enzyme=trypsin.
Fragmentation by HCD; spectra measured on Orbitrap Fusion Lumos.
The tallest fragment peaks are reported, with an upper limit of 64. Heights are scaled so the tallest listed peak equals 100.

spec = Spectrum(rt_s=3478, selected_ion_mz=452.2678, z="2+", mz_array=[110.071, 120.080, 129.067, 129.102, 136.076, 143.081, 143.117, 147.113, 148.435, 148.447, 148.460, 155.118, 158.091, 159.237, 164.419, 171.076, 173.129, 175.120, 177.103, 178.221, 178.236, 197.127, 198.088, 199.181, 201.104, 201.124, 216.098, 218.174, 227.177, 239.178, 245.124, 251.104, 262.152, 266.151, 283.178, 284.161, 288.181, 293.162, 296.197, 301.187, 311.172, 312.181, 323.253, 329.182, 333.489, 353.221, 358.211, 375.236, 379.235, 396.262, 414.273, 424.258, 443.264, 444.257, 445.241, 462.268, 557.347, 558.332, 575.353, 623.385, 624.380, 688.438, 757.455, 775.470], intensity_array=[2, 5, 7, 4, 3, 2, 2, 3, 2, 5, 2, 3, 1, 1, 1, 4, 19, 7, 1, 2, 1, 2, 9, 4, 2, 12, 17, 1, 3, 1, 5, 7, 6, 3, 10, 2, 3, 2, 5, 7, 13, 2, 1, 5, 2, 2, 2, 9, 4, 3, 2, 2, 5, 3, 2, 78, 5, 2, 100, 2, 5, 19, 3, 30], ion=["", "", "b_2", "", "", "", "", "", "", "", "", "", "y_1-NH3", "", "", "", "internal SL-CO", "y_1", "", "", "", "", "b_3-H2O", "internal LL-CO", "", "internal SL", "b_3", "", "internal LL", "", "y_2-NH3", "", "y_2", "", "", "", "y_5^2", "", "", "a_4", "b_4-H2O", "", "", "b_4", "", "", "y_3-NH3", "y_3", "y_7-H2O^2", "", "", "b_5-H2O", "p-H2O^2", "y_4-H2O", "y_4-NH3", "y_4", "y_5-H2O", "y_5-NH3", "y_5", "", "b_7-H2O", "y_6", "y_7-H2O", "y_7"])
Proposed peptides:
- GASLLSLSR (99%)
PTMs: none
Molecular formula: C38H70N12O13
Mass error: +2.8 ppm
Intensity explained: 81%
Cleavages seen: 7 of 8
Cleavage: one end was not made by the enzyme
Order not shown by the fragments: G1-A2